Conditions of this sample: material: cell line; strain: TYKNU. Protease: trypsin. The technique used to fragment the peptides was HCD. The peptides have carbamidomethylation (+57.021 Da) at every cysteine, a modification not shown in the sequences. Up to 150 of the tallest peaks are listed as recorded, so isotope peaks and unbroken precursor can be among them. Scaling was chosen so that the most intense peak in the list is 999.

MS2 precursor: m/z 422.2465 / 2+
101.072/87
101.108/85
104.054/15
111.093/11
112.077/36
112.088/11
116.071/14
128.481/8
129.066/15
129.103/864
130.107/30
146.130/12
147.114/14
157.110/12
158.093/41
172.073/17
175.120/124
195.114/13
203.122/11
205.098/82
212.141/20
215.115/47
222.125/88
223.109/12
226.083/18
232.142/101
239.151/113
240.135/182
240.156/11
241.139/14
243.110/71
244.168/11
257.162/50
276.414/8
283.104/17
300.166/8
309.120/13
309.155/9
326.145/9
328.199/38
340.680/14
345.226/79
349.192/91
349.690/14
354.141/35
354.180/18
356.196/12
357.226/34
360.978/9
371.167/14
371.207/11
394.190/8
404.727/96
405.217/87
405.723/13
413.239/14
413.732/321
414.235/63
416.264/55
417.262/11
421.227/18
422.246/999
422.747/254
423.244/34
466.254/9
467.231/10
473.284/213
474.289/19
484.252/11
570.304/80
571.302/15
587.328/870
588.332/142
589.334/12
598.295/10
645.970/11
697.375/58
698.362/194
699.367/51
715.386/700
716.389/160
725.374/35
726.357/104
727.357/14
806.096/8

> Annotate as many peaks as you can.
175.120 (y1 +R), 232.142 (y2 +G), 345.226 (y3 +I), 416.264 (y4 +A), 473.284 (y5 +G), 587.328 (y6 +N), 715.386 (y7 +Q), 257.162 (b2 +KQ), 371.207 (b3 +N), 157.110 (y1-H2O), 158.093 (y1-NH3), 215.115 (y2-NH3), 328.199 (y3-NH3), 570.304 (y6-NH3), 698.362 (y7-NH3), 239.151 (b2-H2O), 240.135 (b2-NH3), 354.180 (b3-NH3), 101.108 (a1), 413.239 (p-H2O++), 413.732 (p-NH3++), 422.246 (p++), 129.066 (int GA), 172.073 (int NG), 243.110 (int QN), 356.196 (int NGAI), 371.167 (int QNGA), 101.072 (immonium Q), 112.088 (immonium R-NH3), 240.156 (b2-H2O isotope), 241.139 (b2-NH3 isotope), 414.235 (p-NH3++ isotope), 422.747 (p++ isotope), 423.244 (p++ 2nd isotope), 474.289 (y5 isotope), 588.332 (y6 isotope), 589.334 (y6 2nd isotope), 699.367 (y7-NH3 isotope), 716.389 (y7 isotope)

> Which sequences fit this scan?
KQNGAIGR
Match probability: 0.99
Other possibilities: none close

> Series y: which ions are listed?
y1, y2, y3, y4, y5, y6 and y7.

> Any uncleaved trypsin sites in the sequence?
Cleavage was missed after K1, for a total of 1.